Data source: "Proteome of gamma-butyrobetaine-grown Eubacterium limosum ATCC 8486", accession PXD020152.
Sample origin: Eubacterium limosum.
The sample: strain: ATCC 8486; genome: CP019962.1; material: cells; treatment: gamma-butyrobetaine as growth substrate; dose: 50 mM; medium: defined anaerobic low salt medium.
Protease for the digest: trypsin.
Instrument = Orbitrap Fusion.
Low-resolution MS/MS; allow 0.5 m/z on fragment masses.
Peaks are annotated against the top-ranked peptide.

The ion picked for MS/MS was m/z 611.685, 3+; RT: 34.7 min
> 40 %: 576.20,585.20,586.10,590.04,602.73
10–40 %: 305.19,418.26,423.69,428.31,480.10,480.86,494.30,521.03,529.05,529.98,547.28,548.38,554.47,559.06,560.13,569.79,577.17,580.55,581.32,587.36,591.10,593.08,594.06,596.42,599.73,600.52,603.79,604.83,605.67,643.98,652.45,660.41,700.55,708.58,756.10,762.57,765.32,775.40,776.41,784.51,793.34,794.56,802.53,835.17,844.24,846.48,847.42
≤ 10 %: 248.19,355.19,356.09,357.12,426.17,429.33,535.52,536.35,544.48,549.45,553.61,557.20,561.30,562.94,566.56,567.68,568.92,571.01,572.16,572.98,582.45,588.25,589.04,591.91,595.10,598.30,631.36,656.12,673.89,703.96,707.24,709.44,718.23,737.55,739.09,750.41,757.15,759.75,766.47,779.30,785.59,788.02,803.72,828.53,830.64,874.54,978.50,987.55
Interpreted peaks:
m/z 248.19: y2 +TK
m/z 305.19: y3 +G
m/z 418.26: y4 +L
m/z 547.28: y5 +E
m/z 660.41: y6 +I
m/z 775.40: y7 +D
m/z 846.48: y8 +A
m/z 423.69: y8++
m/z 428.31: b4
m/z 874.54: b8
m/z 987.55: b9 +L
m/z 494.30: b9++
m/z 529.98: b10++ +A
m/z 587.36: b11++ +D
m/z 708.58: b13++ +IE
m/z 793.34: b15++ +LG
m/z 643.98: b12++ or y12-H2O++
m/z 844.24: b16++ or y16-H2O++
m/z 605.67: precursor-H2O+++
m/z 776.41: y7 isotope
m/z 847.42: y8 isotope
Sequence: KVSITPTFLADIELGTK
Certainty: 99%
PTMs: none
Elemental formula: C84H141N19O26
Monoisotopic mass: 1832.0295 Da
Explained intensity: 27%
Bond coverage: 9 of 16
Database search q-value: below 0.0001
Taxon: Eubacterium limosum
Measured neutral mass: 1832.033 Da